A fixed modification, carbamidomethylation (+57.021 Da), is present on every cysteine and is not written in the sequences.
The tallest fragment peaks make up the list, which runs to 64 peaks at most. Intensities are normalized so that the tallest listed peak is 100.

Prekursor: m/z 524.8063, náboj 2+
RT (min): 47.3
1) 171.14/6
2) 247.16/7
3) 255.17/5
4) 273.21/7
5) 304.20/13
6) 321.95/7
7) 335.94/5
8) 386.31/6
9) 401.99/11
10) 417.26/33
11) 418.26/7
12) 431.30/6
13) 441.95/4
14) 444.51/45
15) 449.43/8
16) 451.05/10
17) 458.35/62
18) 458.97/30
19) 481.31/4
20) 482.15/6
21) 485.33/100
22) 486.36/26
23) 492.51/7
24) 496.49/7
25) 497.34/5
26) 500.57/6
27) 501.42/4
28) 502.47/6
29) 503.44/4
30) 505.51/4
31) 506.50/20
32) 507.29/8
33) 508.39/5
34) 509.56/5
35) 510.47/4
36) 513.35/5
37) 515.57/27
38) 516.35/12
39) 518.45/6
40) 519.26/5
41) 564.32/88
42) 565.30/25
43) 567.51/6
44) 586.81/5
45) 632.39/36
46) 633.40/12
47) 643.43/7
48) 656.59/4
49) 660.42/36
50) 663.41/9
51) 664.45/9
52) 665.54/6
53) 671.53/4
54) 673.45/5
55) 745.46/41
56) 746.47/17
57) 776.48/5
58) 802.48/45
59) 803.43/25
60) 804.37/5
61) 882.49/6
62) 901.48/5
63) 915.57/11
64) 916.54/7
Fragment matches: 247.16 = y2; 304.20 = y3; 417.26 = y4; 564.32 = y5; 663.41 = y6; 776.48 = y7; 481.31 = y9²⁺; 273.21 = b3; 386.31 = b4; 485.33 = b5; 632.39 = b6; 745.46 = b7; 802.48 = b8; 401.99 = b8²⁺; 915.57 = b9; 458.35 = b9²⁺; 255.17 = b3-H2O; 515.57 = p-H2O²⁺; 418.26 = y4+i; 486.36 = b5+i; 565.30 = y5+i; 633.40 = b6+i; 746.47 = b7+i; 803.43 = b8+i; 916.54 = b9+i
Peptide matches:
1) SGKLVFLGLD | 99%
Molecular formula: C49H81N11O14; Calculated monoisotopic mass: 1047.5964 Da; Mass error: +1.5 ppm; Intensity explained: 65%; Bonds covered: 8 of 9; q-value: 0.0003

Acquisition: Sample conditions: run type: standard; material: synthetic tryptic peptide pool. Mass spectrometer Orbitrap Fusion ETD, fragmentation CID. Fragment m/z values are accurate only to about 0.5. The peptides are synthetic standards.